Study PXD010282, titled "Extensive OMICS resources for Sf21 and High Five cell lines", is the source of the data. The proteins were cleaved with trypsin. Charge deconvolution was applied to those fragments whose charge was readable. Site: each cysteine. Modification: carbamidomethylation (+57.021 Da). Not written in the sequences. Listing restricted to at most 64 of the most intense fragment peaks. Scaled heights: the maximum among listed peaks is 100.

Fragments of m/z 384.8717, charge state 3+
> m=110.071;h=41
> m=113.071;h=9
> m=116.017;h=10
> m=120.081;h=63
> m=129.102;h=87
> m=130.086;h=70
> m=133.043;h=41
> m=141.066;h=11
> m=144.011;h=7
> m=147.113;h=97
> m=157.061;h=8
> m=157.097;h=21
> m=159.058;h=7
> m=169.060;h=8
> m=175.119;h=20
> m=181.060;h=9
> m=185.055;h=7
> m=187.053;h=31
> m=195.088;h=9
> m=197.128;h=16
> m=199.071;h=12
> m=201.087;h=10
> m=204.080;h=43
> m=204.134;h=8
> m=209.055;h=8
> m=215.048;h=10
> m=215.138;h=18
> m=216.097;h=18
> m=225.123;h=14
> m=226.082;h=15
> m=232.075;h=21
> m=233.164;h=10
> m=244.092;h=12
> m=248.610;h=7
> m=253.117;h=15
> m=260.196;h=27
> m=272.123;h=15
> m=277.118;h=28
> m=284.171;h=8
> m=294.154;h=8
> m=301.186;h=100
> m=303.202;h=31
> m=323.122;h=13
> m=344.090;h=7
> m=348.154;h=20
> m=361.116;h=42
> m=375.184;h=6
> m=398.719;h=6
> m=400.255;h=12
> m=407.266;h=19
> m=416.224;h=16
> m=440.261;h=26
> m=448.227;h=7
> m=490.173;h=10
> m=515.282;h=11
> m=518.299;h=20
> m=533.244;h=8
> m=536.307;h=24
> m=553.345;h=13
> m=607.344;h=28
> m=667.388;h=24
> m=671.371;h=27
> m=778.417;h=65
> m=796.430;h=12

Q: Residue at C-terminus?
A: K = lysine.

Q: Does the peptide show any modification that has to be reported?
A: No, none.

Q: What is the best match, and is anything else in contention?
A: NELENLHGVK, 0.99

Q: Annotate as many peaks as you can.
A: 147.113 = y1; 303.202 = y3; 440.261 = y4; 553.345 = y5; 667.388 = y6; 796.430 = y7; 398.719 = y7(2+); 244.092 = b2; 129.102 = y1-18; 130.086 = y1-17; 778.417 = y7-18; 226.082 = b2-18; 216.097 = a2; 294.154 = HGV internal; 110.071 = immonium H

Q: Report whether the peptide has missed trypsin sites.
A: No, none.